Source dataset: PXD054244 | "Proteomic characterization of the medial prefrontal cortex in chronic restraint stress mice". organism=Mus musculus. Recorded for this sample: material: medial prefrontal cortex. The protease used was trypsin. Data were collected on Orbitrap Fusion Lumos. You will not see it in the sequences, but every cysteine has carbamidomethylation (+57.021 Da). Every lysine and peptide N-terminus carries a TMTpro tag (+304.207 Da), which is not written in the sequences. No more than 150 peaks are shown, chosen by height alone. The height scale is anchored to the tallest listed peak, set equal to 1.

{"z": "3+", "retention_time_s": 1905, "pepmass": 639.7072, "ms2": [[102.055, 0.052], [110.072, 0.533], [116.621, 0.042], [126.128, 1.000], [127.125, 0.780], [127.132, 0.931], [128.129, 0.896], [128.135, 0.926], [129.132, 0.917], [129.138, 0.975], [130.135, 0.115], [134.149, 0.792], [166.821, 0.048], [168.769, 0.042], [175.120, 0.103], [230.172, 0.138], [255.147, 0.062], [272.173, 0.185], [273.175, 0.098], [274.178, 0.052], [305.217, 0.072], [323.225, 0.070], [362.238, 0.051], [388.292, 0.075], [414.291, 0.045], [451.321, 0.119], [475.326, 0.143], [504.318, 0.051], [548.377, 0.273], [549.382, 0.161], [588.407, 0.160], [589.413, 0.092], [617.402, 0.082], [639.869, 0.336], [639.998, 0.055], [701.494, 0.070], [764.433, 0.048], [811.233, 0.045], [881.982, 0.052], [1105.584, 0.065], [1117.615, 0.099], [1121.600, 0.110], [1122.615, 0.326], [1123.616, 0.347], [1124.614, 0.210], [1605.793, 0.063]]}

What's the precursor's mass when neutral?
(m/z − 1.00728) × 3 = 1916.100 Da.

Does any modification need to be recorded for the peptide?
No, nothing to report.

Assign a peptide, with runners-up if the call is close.
GIIIETEGDHPK - 0.99

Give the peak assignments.
451.321 = y1 +K | 548.377 = y2 +P | 362.238 = b1 +G | 475.326 = b2 +I | 588.407 = b3 +I | 701.494 = b4 +I | 102.055 = immonium E | 110.072 = immonium H | 305.217 = tag ion | 126.128 = reporter ion | 127.125 = reporter ion | 127.132 = reporter ion | 128.129 = reporter ion | 128.135 = reporter ion | 129.132 = reporter ion | 129.138 = reporter ion | 130.135 = reporter ion | 134.149 = reporter ion | 549.382 = y2 iso1 | 589.413 = b3 iso1

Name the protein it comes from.
Sodium/calcium exchanger 3 (Slc8a3, S4R2P9), residues 272 to 283.